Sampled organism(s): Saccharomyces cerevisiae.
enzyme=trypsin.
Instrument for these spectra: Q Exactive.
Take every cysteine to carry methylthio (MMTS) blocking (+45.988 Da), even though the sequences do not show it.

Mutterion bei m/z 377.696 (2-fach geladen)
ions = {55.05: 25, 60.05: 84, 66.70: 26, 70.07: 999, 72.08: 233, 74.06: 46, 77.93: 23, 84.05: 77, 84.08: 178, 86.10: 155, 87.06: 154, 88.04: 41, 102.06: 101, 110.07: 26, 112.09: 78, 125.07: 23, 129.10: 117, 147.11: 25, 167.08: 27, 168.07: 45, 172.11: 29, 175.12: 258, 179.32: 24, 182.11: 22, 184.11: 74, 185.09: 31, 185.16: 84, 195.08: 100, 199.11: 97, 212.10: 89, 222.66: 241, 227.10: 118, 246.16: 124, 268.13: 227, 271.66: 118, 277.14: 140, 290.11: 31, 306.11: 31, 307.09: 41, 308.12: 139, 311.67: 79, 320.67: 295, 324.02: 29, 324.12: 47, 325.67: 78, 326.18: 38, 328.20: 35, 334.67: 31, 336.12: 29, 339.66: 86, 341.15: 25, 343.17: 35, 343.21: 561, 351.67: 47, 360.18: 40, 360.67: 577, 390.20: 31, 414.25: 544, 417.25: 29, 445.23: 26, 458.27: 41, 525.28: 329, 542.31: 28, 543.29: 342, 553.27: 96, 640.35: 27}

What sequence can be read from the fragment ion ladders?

The precursor is at m/z 377.696, its charge is 2+, and its neutral mass is 753.377 Da.

y series, reading in from the C-terminus, initial value water plus a proton (19.018):
y1 175.12: +156.10 = R
y2 246.16: +71.04 = A
y3 343.21: +97.05 = P
y4 414.25: +71.04 = A
y5 543.29: +129.04 = E
y6 640.35: +97.06 = P
Remaining mass between the last y ion and MH+: 114.03 = N

Series: b; read from: N-terminus; start: a proton (1.007):
b2 212.10: +211.09 = a gap, perhaps N + P
b3 341.15: +129.05 = E

Match: NPEAPAR, calculated mass 753.377 Da.

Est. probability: 99%
Assigned peaks: {"70.07": "immonium P", "84.05": "immonium E-18", "87.06": "a1", "102.06": "immonium E", "112.09": "immonium R-17", "175.12": "y1", "184.11": "a2", "195.08": "b2-17", "199.11": "int. PE-28", "212.10": "b2", "227.10": "int. PE", "246.16": "y2", "311.67": "y6-18^2+", "320.67": "y6^2+", "324.12": "b3-17", "326.18": "y3-17", "341.15": "b3", "343.21": "y3", "414.25": "y4", "525.28": "y5-18", "543.29": "y5", "640.35": "y6"}